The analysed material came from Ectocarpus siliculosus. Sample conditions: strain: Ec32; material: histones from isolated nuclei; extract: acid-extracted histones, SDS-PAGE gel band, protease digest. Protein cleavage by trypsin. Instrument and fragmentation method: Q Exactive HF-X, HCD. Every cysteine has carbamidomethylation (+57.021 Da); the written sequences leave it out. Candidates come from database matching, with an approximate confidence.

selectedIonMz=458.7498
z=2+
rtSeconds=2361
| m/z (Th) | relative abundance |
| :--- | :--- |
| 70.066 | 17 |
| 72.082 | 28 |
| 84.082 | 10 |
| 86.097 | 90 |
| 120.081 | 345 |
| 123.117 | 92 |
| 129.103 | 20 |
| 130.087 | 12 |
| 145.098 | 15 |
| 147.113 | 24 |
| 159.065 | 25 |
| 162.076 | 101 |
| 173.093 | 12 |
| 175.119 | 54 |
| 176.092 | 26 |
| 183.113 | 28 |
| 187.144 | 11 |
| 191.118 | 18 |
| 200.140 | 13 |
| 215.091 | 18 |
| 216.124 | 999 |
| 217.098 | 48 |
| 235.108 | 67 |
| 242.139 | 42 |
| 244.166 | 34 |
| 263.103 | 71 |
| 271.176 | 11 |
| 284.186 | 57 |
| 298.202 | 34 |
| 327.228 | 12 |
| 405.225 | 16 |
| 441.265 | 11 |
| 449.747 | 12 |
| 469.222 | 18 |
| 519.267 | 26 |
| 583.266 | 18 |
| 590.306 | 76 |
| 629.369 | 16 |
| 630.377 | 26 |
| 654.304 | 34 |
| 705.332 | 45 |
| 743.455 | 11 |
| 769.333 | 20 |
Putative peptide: QVSMNLPK - 0.90
PTMs: none
Formula: C39H69N11O12S
Calculated monoisotopic mass: 915.4848 Da
Explained intensity: 10%
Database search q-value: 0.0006
From protein: Uncharacterized protein ycf16 (ycf16, D1J705)
Residues: 114-121
Observed mass: 915.485 Da
Ions assigned:
70.066 → imm P
72.082 → imm V
84.082 → imm K-NH3
86.097 → imm L/I
129.103 → y1-H2O+
130.087 → y1-NH3+
147.113 → y1+
200.140 → a2+
244.166 → y2+
449.747 → p-H2O++
Likely also present: FDANFM(ox)R/2 at m/z 458.70, with y1+ 175.119, b2+ 263.103, y3+ 469.222, y4+ 583.266, y5+ 654.304, y6+ 769.333